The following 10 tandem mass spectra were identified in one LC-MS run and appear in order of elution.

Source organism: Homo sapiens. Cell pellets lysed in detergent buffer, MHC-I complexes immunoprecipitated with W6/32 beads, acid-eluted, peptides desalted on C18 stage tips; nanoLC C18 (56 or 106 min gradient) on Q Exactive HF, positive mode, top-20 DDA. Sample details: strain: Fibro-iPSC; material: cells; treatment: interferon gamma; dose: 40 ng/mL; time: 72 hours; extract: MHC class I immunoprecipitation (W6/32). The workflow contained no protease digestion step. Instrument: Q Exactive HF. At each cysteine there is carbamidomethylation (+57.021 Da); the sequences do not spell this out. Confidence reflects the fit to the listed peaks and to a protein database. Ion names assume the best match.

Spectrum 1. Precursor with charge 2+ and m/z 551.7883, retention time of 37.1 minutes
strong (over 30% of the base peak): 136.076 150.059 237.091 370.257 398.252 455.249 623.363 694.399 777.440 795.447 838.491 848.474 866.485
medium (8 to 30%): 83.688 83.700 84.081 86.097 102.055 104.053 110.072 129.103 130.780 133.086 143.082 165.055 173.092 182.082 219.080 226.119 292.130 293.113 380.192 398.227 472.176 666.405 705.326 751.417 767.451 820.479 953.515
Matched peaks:
b7-18 777.440
b8 866.485
b3 398.252
b6 694.399
b5 623.363
y2 237.091
y1 150.059
b7 795.447
a8 838.491
a3 370.257
b8-18 848.474
imm. L/I 86.097
int. PQ 226.119
a6 666.405
b9 953.515
y7 705.326
a7 767.451
b7(2+) 398.227
int. AT 173.092
y2-18 219.080
imm. M 104.053
First choice: RQIPQATASM (confidence 0.99)

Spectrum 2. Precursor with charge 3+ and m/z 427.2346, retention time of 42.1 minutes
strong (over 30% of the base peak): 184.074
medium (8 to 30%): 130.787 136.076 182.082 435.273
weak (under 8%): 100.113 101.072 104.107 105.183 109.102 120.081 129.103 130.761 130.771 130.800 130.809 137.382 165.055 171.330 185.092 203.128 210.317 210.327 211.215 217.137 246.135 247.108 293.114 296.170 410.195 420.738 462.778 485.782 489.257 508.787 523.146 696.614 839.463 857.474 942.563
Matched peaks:
y1 182.082
imm. Y 136.076
y2-17 293.114
b8 857.474
b2(2+) 129.103
imm. Q 101.072
b9(2+) 485.782
b8-18 839.463
First choice: KKLSEPSSLQY (confidence 0.90)

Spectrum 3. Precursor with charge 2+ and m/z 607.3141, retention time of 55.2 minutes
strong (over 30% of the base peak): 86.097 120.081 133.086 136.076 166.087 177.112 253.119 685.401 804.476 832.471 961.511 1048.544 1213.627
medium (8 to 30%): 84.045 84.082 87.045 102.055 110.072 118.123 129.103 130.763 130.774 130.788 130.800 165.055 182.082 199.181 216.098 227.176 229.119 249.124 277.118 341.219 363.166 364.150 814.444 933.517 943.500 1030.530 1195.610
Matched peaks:
imm. F 120.081
b8 961.511
precursor 1213.627
y1 166.087
b6 685.401
y2 253.119
b9 1048.544
a7 804.476
b7 832.471
y3-18 364.150
a8 933.517
imm. K-17 84.082
b8-18 943.500
imm. E-18 84.045
imm. E 102.055
int. EF 277.118
b9-18 1030.530
int. EF-28 249.124
First choice: RKVATEFESF (confidence 0.90)

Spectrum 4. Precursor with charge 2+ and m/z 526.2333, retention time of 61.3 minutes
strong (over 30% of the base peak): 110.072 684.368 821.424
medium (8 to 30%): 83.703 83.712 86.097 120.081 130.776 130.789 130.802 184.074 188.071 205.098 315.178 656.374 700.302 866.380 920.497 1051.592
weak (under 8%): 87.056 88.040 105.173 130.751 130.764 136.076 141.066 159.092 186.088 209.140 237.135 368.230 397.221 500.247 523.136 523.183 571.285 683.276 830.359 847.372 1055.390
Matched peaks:
y7 866.380
imm. F 120.081
b7 700.302
y1 205.098
imm. W 159.092
b2 186.088
b8 847.372
imm. D 88.040
b7-17 683.276
a1 87.056
First choice: NAGDRADFW (confidence 0.90)
Probable second peptide in the scan: RLDDAIHVL/2 at m/z 526.30, with y3 368.230, b4 500.247, b5 571.285, b6 684.368, b7 821.424, b8 920.497

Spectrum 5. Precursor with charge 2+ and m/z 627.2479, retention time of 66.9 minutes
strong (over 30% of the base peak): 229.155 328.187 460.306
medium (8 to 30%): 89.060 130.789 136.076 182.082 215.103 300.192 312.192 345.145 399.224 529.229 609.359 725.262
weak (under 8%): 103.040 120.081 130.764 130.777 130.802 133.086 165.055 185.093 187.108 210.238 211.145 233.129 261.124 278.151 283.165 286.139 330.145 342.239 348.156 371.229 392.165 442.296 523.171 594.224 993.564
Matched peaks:
imm. Y 136.076
y4 529.229
y1 182.082
y2 345.145
b6 725.262
b5 594.224
First choice: MSDPYMPSYY (confidence 0.90)

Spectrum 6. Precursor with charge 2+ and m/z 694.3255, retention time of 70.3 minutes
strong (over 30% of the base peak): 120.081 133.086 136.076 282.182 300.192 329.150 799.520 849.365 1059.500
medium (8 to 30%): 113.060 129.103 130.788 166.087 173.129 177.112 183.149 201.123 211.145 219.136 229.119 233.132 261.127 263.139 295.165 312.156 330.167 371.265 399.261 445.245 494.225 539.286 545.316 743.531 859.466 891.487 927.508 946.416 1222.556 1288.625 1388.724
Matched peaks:
imm. Y 136.076
b9 1059.500
y2 329.150
b7 849.365
imm. F 120.081
y1 166.087
b8 946.416
b4 494.225
y4 539.286
b10 1222.556
First choice: SKYDPEEPIYF (confidence 0.99)

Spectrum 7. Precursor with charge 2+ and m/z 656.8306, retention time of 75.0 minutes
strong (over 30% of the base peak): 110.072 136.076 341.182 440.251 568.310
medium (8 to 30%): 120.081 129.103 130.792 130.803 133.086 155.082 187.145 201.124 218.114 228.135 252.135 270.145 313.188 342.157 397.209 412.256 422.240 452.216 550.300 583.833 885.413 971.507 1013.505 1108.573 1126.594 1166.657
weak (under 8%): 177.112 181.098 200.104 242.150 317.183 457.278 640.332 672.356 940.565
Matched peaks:
imm. H 110.072
y2 342.157
y8 1013.505
y7 885.413
b9 971.507
b10 1108.573
y9 1126.594
First choice: DALKDSDLLHW (confidence 0.90)

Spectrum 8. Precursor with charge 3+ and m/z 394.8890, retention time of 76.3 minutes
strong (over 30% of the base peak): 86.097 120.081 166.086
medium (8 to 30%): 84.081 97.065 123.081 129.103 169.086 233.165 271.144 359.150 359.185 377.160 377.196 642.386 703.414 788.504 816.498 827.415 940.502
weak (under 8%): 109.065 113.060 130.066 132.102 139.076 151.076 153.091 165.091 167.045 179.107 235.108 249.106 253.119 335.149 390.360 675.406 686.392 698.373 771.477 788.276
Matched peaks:
imm. F 120.081
imm. L/I 86.097
y1 166.086
b6 703.414
a7 788.504
imm. K-17 84.081
b7 816.498
b2(2+) 129.103
b6-17 686.392
y2 253.119
y2-18 235.108
First choice: KKIADFLNSF (confidence 0.99)

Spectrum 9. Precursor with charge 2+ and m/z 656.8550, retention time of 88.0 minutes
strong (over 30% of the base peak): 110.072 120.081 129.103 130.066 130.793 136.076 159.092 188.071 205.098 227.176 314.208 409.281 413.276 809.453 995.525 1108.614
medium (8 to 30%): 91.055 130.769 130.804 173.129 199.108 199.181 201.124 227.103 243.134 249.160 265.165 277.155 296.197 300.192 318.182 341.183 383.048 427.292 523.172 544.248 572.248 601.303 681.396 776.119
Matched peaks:
b8 995.525
imm. W 159.092
b7 809.453
b9 1108.614
y1 205.098
y2 318.182
b6 681.396
First choice: KPIQDVQWLW (confidence 0.90)

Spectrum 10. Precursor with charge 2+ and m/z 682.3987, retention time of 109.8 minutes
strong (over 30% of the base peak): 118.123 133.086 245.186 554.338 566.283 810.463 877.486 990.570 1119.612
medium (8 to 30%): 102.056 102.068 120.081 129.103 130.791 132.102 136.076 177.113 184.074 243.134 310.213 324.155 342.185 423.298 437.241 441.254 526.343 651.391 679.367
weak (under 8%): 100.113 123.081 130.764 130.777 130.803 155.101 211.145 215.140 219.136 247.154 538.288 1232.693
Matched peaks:
b8 877.486
b10 1119.612
int. PPELE 566.283
b5 554.338
b9 990.570
y2 245.186
y7 810.463
int. PPELEL 679.367
int. PLVL 423.298
b4 441.254
int. EL 243.134
imm. E 102.056
b6 651.391
int. PLV 310.213
int. LPPE 437.241
a5 526.343
y1 132.102
int. PPE 324.155
b3 342.185
int. EL-28 215.140
int. PL 211.145
b11 1232.693
First choice: MPLVLPPELELL (confidence 0.99)